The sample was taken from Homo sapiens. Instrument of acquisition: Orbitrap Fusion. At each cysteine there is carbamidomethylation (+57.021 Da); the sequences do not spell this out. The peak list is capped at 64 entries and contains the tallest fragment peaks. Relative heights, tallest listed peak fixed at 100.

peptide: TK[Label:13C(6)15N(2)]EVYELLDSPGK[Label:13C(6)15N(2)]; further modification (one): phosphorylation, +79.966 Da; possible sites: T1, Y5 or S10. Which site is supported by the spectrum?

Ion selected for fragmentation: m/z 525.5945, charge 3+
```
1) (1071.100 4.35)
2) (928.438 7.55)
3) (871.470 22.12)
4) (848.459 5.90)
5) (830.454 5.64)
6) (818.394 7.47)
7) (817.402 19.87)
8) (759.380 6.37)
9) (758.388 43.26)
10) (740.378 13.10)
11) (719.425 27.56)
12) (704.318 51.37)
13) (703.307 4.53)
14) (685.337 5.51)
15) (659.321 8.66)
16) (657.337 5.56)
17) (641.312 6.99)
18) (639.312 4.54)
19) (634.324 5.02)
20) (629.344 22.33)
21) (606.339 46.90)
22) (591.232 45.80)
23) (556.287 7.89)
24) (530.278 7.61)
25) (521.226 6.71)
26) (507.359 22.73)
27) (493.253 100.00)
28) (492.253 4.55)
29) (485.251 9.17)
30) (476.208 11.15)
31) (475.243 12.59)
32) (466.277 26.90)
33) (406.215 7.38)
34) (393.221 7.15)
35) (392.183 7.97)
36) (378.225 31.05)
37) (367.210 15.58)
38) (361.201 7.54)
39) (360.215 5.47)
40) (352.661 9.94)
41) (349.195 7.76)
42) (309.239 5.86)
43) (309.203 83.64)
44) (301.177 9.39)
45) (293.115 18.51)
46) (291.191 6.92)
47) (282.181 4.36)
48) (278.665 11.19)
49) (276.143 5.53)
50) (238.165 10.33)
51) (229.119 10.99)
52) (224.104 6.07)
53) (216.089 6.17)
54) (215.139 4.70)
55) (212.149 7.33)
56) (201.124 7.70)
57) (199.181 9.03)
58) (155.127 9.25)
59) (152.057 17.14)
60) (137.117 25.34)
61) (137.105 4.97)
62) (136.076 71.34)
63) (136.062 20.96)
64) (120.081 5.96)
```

The site of modification is S10; the peptide is TK[Label:13C(6)15N(2)]EVYELLDS[Phospho]PGK[Label:13C(6)15N(2)]. Looking at y5+ at 591.232, y6+ at 704.318 and b6+ at 758.388, the match is with S10, not with Y5. ion(s): y5+ at 591.232, y6+ at 704.318 and b6+ at 758.388 | fits: S10 | does not fit: T1.

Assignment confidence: very strong, 99%
Assignments:
* 155.127 = y1+
* 212.149 = y2+
* 309.203 = y3+
* 476.208 = y4+
* 591.232 = y5+
* 704.318 = y6+
* 352.661 = y6++
* 817.402 = y7+
* 238.165 = b2+
* 367.210 = b3+
* 466.277 = b4+
* 629.344 = b5+
* 758.388 = b6+
* 871.470 = b7+
* 137.117 = y1-H2O+
* 291.191 = y3-H2O+
* 378.225 = y4-H3PO4+
* 493.253 = y5-H3PO4+
* 606.339 = y6-H3PO4+
* 719.425 = y7-H3PO4+
* 360.215 = y7-H3PO4++
* 848.459 = y8-H3PO4+
* 928.438 = y8-H2O+
* 349.195 = b3-H2O+
* 740.378 = b6-H2O+
* 201.124 = internal-EV-CO
* 229.119 = internal-EV
* 293.115 = internal-YE
* 392.183 = internal-EVY
* 521.226 = internal-EVYE
* 136.076 = imm(Y)
* 759.380 = b6+ 13C
* 818.394 = y7+ 13C